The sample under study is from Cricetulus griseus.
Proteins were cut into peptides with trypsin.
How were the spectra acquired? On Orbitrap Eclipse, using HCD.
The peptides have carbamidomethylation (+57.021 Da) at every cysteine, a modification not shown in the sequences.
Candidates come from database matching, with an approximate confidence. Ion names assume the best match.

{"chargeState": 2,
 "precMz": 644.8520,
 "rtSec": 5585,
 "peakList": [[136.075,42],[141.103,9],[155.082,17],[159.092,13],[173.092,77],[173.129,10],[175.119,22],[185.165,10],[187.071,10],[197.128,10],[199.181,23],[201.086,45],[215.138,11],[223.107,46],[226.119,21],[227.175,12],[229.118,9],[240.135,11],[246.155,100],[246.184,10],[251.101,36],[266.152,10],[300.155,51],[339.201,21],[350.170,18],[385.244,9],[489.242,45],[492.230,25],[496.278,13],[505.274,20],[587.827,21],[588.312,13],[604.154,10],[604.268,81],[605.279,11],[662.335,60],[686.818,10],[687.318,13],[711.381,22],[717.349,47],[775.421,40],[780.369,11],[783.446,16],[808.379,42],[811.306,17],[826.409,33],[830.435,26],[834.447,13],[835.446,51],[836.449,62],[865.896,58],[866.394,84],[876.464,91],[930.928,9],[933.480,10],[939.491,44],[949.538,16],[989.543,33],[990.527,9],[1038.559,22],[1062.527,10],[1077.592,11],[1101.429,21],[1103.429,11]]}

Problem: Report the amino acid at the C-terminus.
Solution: K = lysine.

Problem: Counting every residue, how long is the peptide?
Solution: Length: 12 residues.

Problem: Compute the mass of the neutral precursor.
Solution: 1287.689 Da, which is the difference m/z − 1.00728 multiplied by 2.

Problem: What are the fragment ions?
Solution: 492.230 (y4), 662.335 (y6 +GL), 775.421 (y7 +L), 876.464 (y8 +T), 989.543 (y9 +L), 187.071 (b2 +AD), 300.155 (b3 +L), 496.278 (b5-H2O)

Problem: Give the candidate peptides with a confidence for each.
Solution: ADLLTLGLSEEK
Assignment confidence: 99%

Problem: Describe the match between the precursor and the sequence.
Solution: Error in ppm: -2.1 (calculated m/z 644.8534).

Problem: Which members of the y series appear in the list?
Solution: y4, y6, y7, y8 and y9.

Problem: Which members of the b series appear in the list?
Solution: b2 and b3.